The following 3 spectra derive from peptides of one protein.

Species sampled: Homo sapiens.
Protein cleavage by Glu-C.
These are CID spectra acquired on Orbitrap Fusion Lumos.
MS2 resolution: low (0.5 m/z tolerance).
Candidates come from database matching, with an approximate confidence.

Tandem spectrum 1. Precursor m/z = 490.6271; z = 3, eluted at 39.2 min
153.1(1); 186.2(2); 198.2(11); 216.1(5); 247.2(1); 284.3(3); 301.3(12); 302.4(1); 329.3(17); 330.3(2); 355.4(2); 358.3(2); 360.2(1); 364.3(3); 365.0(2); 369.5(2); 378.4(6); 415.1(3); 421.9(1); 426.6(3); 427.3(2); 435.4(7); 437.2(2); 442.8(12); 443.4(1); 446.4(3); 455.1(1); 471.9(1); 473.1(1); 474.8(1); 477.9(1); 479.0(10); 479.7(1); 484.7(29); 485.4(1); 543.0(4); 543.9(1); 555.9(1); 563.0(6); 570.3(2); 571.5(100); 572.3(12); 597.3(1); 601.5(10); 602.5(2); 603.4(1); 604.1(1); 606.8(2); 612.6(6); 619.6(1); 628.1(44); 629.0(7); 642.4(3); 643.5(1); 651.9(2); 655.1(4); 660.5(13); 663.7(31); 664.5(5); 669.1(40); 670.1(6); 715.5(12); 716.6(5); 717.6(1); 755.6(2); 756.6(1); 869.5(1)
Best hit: GSALGKQLNLKLLD (secure, 99%)
Fragment assignments: 571.5 y10++ | 628.1 y11++ | 669.1 b13++ | 663.7 y12++ | 484.7 precursor-H2O+++ | 329.3 b4 | 715.5 y6 | 301.3 y5++ or a4 | 442.8 y12+++ | 198.2 b3-H2O | 601.5 y5 | 479.0 y8++ | 435.4 b9++ | 612.6 b12++ | 378.4 b8++ | 216.1 b3 | 716.6 y6 isotope | 543.0 y9++ | 642.4 b7 | 415.1 y7++ | 602.5 y5 isotope | 643.5 b7 isotope

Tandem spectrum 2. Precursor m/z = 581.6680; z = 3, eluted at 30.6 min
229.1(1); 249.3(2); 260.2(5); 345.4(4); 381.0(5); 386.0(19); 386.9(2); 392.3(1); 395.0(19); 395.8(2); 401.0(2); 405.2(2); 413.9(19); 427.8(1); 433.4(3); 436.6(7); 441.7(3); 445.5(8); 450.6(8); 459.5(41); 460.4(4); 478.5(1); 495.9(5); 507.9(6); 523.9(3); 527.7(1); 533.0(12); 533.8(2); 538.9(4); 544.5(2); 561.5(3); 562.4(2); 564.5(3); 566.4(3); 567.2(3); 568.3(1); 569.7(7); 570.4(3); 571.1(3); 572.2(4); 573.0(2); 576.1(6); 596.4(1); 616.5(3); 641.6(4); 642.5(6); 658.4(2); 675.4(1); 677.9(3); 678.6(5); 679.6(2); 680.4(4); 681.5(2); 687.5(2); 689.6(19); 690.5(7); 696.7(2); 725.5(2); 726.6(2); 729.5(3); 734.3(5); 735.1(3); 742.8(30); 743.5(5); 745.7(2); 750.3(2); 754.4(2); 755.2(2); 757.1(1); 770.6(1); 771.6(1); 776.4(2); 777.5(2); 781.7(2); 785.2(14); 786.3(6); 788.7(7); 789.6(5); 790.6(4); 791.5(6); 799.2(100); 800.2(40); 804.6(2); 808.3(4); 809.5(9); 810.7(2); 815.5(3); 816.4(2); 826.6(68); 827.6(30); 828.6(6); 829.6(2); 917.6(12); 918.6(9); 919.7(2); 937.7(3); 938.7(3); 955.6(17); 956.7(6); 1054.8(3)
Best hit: LYRQKVEPLRAELQ (secure, 99%)
Fragment assignments: 799.2 b13++ | 826.6 y7 | 459.5 b7++ | 742.8 b12++ | 827.6 y7 isotope | 395.0 b6++ or y10+++ | 413.9 y7++ | 689.6 b5 | 386.0 b6-H2O++ | 955.6 y8 | 917.6 b7 | 809.5 y7-NH3 | 450.6 b7-H2O++ | 690.5 b5 isotope | 788.7 b6 | 956.7 y8 isotope | 642.5 b10++ | 507.9 b8++ | 260.2 y2 | 564.5 b9++ | 729.5 y6 | 433.4 b3 | 616.5 y5 | 1054.8 y9 | 561.5 b4 | 815.5 y13++ | 249.3 a2

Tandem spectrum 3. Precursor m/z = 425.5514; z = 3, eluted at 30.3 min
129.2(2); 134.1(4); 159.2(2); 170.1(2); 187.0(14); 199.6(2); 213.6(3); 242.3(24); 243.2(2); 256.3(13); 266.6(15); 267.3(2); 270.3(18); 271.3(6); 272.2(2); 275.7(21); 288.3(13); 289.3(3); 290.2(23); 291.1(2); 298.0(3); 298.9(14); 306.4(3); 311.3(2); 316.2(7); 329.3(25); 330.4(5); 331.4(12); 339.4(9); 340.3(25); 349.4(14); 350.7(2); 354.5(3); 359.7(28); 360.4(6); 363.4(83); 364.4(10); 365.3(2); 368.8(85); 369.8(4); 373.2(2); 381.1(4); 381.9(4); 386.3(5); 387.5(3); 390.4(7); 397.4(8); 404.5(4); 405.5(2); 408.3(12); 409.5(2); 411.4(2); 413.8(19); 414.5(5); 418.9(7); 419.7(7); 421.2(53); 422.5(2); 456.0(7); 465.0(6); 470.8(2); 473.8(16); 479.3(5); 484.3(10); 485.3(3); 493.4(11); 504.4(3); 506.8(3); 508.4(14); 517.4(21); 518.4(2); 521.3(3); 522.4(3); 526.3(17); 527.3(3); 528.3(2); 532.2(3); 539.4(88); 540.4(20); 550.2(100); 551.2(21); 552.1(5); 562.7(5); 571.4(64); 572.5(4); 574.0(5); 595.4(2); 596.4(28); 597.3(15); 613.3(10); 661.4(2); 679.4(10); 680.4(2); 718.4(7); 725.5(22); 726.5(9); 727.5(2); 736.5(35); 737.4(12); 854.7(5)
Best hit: KLSPLGEEMRD (secure, 99%)
Fragment assignments: 550.2 y4 | 539.4 b5 | 368.8 y6++ | 363.4 b7++ | 571.4 b10++ | 421.2 y3 | 736.5 y6 | 359.7 y6-H2O++ | 596.4 b6 | 340.3 y5++ | 329.3 b3 | 242.3 b2 | 290.2 y2 | 725.5 b7 | 275.7 y4++ | 551.2 y4 isotope | 517.4 y9++ | 540.4 b5 isotope | 270.3 b5++ | 473.8 y8++ | 597.3 b6 isotope | 298.9 b6++ | 508.4 y9-H2O++ | 408.3 b4-H2O | 737.4 y6 isotope | 493.4 b9++ | 484.3 b9-H2O++ | 679.4 y5 | 726.5 b7 isotope | 574.0 y10++ | 134.1 y1 | 521.3 b5-H2O | 680.4 y5 isotope | 409.5 b4-H2O isotope

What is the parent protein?
Apolipoprotein A-I (APOA1, P02647).

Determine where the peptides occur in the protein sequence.
GSALGKQLNLKLLD (59-72), LYRQKVEPLRAELQ (138-151), KLSPLGEEMRD (164-174).

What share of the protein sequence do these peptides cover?
Coverage = 39/267 residues = 15%.